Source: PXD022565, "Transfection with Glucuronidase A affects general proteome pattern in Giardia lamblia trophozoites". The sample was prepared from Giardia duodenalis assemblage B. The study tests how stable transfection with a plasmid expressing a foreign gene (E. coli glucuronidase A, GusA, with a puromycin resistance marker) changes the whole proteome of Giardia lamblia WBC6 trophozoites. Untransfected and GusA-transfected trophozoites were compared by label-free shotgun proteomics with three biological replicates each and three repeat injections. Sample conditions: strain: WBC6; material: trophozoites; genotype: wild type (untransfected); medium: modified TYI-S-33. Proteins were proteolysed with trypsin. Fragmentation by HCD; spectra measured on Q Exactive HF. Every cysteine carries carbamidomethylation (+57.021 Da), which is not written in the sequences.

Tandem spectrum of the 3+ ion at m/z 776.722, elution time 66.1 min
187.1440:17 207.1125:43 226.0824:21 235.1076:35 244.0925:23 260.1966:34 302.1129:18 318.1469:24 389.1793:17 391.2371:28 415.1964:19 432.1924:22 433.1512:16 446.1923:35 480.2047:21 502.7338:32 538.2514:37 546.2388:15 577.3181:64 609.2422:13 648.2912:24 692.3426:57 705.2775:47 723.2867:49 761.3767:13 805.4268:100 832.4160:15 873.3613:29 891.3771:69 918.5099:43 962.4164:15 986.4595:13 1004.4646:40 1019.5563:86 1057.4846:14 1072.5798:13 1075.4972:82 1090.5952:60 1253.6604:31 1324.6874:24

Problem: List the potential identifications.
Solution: ENPMHNPAIAYATLLDWMLK
Match confidence: 99%

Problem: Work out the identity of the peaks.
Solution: y2 = 260.1966 | y3 = 391.2371 | y4 = 577.3181 | y5 = 692.3426 | y6 = 805.4268 | y7 = 918.5099 | y8 = 1019.5563 | y9 = 1090.5952 | y10 = 1253.6604 | y11 = 1324.6874 | b2 = 244.0925 | b5 = 609.2422 | b6 = 723.2867 | b8 = 891.3771 | b8 2+ = 446.1923 | b9 = 1004.4646 | b9 2+ = 502.7338 | b10 = 1075.4972 | b10 2+ = 538.2514 | y9-H2O = 1072.5798 | b2-H2O = 226.0824 | b6-H2O = 705.2775 | b8-H2O = 873.3613 | b10-H2O = 1057.4846 | int AY-CO = 207.1125 | int AY = 235.1076 | int DW = 302.1129 | int LDW = 415.1964 | int DWM = 433.1512 | int NPMH = 480.2047 | int LDWM = 546.2388 | int PMHNPA = 648.2912